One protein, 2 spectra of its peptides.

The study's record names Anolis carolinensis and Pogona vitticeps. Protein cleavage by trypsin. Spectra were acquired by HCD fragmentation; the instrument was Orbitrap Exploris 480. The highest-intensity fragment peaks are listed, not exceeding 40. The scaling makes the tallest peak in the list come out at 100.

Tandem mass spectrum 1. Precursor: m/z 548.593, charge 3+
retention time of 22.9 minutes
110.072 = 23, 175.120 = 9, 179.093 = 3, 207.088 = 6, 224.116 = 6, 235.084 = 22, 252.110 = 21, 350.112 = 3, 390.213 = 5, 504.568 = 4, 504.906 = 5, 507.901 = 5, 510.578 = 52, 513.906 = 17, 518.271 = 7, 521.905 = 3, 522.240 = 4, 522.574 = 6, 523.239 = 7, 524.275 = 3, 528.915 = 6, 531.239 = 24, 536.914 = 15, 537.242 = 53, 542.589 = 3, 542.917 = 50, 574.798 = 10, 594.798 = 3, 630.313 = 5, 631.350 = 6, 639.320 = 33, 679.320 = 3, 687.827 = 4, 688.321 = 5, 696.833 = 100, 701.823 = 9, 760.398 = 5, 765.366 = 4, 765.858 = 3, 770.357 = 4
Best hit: NHDETMRELQSQR, 0.99
Assignments: 110.072: imm. H; 175.120: y1; 224.116: a2; 235.084: b2-NH3; 252.110: b2; 350.112: b3-NH3; 390.213: y3; 510.578: y12^3; 518.271: y4; 524.275: y8^2; 542.589: parent-H2O^3; 542.917: parent-NH3^3; 574.798: y9^2; 630.313: y10-H2O^2; 631.350: y5; 639.320: y10^2; 687.827: y11-H2O^2; 688.321: y11-NH3^2; 696.833: y11^2; 760.398: y6; 765.366: y12^2

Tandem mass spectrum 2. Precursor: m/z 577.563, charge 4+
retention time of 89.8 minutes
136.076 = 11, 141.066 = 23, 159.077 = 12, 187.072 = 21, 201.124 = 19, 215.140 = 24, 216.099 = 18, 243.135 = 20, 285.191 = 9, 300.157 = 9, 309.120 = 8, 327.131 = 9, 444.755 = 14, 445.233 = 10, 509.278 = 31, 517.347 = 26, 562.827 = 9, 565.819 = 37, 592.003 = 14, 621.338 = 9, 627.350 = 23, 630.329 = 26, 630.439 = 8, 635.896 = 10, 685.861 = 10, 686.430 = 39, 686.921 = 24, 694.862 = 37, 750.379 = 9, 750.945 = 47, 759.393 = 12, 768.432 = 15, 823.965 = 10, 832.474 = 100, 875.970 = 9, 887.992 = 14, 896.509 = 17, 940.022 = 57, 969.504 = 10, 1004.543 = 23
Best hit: ADLESQYETLREELITLRK, 0.99
Assignments: 136.076: imm. Y; 159.077: a2; 187.072: b2; 215.140: int(TL); 216.099: int(SQ); 243.135: int(LE); 300.157: b3; 517.347: y4; 630.439: y5; 635.896: y10^2; 686.430: y11^2; 750.945: y12^2; 823.965: y13-NH3^2; 832.474: y13^2; 887.992: y14-NH3^2; 896.509: y14^2; 940.022: y15^2; 1004.543: y16^2

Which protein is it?
Keratin, type I cytoskeletal 15-like (LOC110074853, A0ABM5GRS4, Pogona vitticeps).

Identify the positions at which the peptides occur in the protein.
ADLESQYETLREELITLRK (280-298), NHDETMRELQSQR (299-311).

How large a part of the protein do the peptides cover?
covered=32; length=619 residues; coverage=5%